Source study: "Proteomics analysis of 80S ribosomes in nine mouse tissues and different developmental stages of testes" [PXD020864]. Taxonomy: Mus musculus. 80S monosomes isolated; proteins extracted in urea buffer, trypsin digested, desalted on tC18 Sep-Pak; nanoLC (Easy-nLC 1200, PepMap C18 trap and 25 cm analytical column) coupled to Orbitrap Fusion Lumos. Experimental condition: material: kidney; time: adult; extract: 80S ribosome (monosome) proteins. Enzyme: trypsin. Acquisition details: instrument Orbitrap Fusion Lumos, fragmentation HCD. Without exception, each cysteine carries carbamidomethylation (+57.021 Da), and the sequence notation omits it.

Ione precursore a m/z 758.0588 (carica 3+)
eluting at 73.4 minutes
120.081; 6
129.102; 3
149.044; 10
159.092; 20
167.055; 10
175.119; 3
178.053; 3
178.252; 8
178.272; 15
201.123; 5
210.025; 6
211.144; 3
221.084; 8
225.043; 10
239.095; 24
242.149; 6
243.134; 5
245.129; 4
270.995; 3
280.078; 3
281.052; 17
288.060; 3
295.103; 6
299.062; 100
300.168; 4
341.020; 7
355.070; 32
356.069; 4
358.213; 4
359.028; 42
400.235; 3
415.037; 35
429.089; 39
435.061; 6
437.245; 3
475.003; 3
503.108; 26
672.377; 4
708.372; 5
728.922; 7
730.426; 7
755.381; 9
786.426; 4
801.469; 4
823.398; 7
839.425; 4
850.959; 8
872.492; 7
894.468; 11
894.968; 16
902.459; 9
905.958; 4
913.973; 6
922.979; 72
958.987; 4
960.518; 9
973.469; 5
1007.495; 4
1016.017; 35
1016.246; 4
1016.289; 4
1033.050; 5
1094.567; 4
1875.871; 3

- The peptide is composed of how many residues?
  Peptide length = 22 residues.

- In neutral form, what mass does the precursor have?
  Take the m/z, subtract 1.00728, multiply what remains by 3, and you get 2271.155 Da.

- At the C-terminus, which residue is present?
  That is arginine (R).

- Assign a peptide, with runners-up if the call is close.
  GALWGSEDISRLDAAGGLQSLR (99%)

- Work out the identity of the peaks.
  159.092: Imm-W, 175.119: y1, 242.149: b3, 358.213: y3-NH3, 672.377: y13²⁺, 728.922: y14²⁺, 730.426: y7, 786.426: y15²⁺, 801.469: y8, 850.959: y16²⁺, 872.492: y9, 894.468: y17²⁺, 894.968: y17²⁺+i, 913.973: y18-H2O²⁺, 922.979: y18²⁺, 1007.495: y19-NH3²⁺, 1016.017: y19²⁺

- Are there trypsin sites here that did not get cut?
  Total missed: 1 (after R11).

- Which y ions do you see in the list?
  y1, y7, y8, y9, y13, y14, y15, y16, y17, y18 and y19.